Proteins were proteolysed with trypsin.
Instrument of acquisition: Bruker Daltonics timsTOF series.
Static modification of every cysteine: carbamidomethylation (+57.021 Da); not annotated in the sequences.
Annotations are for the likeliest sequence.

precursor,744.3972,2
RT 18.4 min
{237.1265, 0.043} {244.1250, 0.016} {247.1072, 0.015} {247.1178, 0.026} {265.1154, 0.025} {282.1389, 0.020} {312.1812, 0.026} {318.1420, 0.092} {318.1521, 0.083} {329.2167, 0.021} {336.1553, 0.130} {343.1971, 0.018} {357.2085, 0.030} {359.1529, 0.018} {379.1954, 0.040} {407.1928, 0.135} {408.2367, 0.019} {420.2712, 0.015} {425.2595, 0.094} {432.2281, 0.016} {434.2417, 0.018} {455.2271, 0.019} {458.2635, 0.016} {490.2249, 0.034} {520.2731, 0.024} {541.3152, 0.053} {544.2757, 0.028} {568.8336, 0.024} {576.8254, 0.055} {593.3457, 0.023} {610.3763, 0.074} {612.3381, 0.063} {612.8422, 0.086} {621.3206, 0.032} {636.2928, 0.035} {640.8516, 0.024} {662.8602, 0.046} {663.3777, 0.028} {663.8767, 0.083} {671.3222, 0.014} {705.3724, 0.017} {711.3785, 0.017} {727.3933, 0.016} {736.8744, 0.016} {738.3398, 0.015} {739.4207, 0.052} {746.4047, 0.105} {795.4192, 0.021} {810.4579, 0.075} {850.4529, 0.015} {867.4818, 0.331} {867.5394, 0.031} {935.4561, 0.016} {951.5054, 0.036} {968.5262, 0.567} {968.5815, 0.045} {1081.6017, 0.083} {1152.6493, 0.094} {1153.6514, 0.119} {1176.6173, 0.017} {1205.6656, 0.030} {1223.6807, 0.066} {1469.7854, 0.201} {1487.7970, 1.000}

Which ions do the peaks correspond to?
y2 +HR: 312.1812
y3 +I: 425.2595
y5 +GK: 610.3763
y6 +E: 739.4207
y7 +A: 810.4579
y8 +G: 867.4818
y8++: 434.2417
y9 +T: 968.5262
y10 +I: 1081.6017
y10++: 541.3152
y11 +A: 1152.6493
y11++: 576.8254
y12 +A: 1223.6807
y12++: 612.3381
y13++ +T: 662.8602
b2 +YT: 265.1154
b3 +A: 336.1553
b4 +A: 407.1928
b5 +I: 520.2731
b6 +T: 621.3206
b10: 935.4561
b12 +KI: 1176.6173
y3-NH3: 408.2367
y5-NH3: 593.3457
y8-NH3: 850.4529
y9-NH3: 951.5054
y12-H2O: 1205.6656
b2-H2O: 247.1072
b3-H2O: 318.1420
a2: 237.1265
a4: 379.1954
parent: 1487.7970
int(AITG): 343.1971
int(TGAE): 359.1529
y12++ iso1: 612.8422
y11 iso1: 1153.6514

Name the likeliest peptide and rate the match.
YTAAITGAEGKIHR
Estimated probability: 0.99
Lower-ranked matches: n/a

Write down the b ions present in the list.
b2, b3, b4, b5, b6, b10 and b12.

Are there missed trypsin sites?
Yes, 1: after K11.

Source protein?
Small ribosomal subunit protein bS6 (rpsF, P0A4D1, Escherichia coli), residues 25 to 38.

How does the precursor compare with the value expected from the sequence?
Since the calculated m/z is 744.4019, the error works out to -6.3 ppm.